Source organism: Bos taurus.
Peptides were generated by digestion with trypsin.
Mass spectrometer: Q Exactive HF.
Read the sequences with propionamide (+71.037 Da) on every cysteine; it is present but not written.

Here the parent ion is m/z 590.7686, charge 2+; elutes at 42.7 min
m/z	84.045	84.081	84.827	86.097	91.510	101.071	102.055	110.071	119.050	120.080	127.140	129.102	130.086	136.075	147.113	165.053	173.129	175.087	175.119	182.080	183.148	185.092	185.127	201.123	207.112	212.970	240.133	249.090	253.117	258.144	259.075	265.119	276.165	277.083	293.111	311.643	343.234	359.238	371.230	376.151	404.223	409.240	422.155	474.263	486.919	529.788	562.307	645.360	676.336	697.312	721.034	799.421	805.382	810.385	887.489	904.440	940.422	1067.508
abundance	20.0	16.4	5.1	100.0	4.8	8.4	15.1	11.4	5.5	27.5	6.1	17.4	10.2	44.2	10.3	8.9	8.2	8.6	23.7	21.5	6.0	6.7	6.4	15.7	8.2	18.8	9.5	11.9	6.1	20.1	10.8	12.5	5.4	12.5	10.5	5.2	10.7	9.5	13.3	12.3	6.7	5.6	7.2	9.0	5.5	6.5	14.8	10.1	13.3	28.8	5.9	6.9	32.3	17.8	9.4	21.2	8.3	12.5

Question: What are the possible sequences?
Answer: M(+15.99)EVEW(+15.99)DALR
Confidence: strong, 90%

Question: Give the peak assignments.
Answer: 84.05 [imm E-H2O], 86.10 [imm L/I], 102.06 [imm E], 175.12 [y(1)], 249.09 [a(2)], 259.08 [b(2)-H2O], 277.08 [b(2)], 359.24 [y(3)], 376.15 [b(3)], 474.26 [y(4)], 676.34 [y(5)], 805.38 [y(6)], 904.44 [y(7)]